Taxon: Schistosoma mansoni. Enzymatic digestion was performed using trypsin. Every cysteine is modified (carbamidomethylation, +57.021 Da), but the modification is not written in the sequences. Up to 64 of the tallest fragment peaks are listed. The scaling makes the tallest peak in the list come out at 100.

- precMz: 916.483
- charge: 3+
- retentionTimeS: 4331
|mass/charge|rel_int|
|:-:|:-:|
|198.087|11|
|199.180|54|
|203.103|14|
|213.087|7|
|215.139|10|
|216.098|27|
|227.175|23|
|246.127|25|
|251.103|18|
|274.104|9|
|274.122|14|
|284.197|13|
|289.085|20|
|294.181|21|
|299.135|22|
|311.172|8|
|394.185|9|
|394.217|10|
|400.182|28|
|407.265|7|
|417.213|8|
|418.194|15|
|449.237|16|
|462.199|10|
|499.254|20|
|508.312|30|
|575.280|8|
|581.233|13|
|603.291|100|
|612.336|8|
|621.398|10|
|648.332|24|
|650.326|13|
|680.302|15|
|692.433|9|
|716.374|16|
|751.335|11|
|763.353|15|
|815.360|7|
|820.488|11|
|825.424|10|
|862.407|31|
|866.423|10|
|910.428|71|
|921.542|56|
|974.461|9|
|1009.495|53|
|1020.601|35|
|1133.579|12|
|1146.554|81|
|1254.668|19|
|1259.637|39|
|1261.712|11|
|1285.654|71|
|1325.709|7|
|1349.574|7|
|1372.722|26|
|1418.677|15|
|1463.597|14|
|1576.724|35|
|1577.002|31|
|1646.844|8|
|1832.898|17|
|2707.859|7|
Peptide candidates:
- TTNTVLLPSHSGDVASM[Oxidation]VTQALTIFK (good)
Chemical formula: C120H199N31O40S
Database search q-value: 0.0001
Stretches of unproven order: N3-T4, V5-V14, S16-M17, F25-K26
Explained peaks: 294.181 (y2) | 407.265 (y3) | 508.312 (y4) | 621.398 (y5) | 692.433 (y6) | 820.488 (y7) | 921.542 (y8) | 1020.601 (y9) | 1254.668 (y11) | 1325.709 (y12) | 203.103 (b2) | 418.194 (b4) | 1261.712 (y12-CH4SO) | 299.135 (b3-H2O) | 400.182 (b4-H2O) | 499.254 (b5-H2O) | 612.336 (b6-H2O) | 1133.579 (b11-H2O) | 581.233 (internal-PSHSGD)